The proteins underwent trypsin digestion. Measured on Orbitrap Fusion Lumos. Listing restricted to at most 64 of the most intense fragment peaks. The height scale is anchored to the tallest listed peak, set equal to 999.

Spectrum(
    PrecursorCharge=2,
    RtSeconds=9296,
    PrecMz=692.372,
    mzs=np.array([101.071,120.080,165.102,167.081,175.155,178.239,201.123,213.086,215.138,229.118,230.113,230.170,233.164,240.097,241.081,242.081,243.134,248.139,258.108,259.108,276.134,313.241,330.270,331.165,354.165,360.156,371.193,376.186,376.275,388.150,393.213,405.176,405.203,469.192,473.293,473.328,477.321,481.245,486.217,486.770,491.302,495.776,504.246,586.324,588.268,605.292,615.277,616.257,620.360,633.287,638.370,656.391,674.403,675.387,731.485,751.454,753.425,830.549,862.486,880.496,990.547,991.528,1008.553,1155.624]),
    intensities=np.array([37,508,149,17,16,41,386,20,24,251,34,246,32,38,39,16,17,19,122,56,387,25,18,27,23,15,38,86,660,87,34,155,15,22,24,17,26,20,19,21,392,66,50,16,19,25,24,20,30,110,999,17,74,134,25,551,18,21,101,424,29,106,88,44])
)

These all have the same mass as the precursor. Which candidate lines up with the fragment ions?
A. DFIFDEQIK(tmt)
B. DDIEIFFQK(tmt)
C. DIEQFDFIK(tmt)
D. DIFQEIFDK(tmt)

Answer: D
Matched fragment ions of the b and y series: 3 for A, 1 for B, 6 for C and 11 for D.

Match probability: 99%
Identified fragments: 101.07 [imm Q]; 120.08 [imm F]; 201.12 [a2]; 215.14 [int EI-28]; 229.12 [b2]; 230.11 [int QE-28]; 230.17 [tag ion]; 240.10 [int QE-18]; 243.13 [int EI]; 248.14 [int FQ-28]; 258.11 [int QE]; 276.13 [int FQ]; 371.19 [int QEI]; 376.19 [b3]; 376.28 [y1]; 405.18 [int FQE]; 473.29 [y2-18]; 491.30 [y2]; 495.78 [y6-18(2+)]; 504.25 [b4]; 605.29 [a5]; 615.28 [b5-18]; 616.26 [b5-17]; 620.36 [y3-18]; 633.29 [b5]; 638.37 [y3]; 751.45 [y4]; 862.49 [y5-18]; 880.50 [y5]; 990.55 [y6-18]; 991.53 [y6-17]; 1008.55 [y6]; 1155.62 [y7]